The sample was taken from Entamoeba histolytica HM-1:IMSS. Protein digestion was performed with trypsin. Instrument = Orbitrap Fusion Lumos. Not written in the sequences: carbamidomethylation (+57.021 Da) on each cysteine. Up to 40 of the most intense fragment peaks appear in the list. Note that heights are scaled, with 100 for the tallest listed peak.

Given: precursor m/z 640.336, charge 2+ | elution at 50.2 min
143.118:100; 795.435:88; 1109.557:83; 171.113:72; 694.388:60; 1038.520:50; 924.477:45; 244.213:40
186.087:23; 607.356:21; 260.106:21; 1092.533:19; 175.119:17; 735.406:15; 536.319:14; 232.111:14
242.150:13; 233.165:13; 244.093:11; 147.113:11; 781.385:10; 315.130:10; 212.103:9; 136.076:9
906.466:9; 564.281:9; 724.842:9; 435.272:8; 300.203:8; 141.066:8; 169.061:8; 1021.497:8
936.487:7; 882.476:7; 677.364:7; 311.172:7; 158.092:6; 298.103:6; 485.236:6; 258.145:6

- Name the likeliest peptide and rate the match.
  AVANETSATFLR
Estimated confidence: 0.99

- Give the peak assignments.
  {"a(2)": 143.12, "y(1)-NH3": 158.09, "b(2)": 171.11, "y(1)": 175.12, "internal AN": 186.09, "b(3)": 242.15, "internal NE": 244.09, "internal ANE": 315.13, "y(3)": 435.27, "b(5)": 485.24, "y(4)": 536.32, "y(5)": 607.36, "y(6)-NH3": 677.36, "y(6)": 694.39, "y(7)": 795.44, "y(8)-H2O": 906.47, "y(8)": 924.48, "y(9)-NH3": 1021.50, "y(9)": 1038.52, "y(10)-NH3": 1092.53, "y(10)": 1109.56}

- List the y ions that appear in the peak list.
  y1, y3, y4, y5, y6, y7, y8, y9 and y10.

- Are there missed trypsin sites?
  No site was missed.